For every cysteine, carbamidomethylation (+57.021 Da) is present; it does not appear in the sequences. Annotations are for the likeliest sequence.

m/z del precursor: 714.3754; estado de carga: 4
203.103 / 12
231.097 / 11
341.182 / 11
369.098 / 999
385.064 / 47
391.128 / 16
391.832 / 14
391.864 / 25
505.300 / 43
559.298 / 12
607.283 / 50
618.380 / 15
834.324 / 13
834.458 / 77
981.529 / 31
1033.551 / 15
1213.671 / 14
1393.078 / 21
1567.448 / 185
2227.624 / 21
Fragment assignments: 505.30 -> y5 | 618.38 -> y6 | 834.46 -> y8 | 981.53 -> y9 | 231.10 -> b2 | 391.13 -> b3 | 203.10 -> a2
Putative IDs: {"TECLKDTVQRVLPFWFDTISASIK": "90%"}
Modified residues: only the fixed ones
Formula: C130H204N32O38S
Calculated monoisotopic mass: 2853.4735 Da
Precursor error: -0.4 ppm
Matched intensity: 13%
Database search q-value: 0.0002
Protein match: 2,3-bisphosphoglycerate-dependent phosphoglycerate mutase (Smp_096760, G4VJD5)
Position in protein: 151-174
Observed mass: 2853.472 Da
Residues whose order the peaks leave open: T1-E2, L4-W15, D17-T18, S20-K24

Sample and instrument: This sample is of Schistosoma mansoni origin. Enzyme used for proteolysis: trypsin.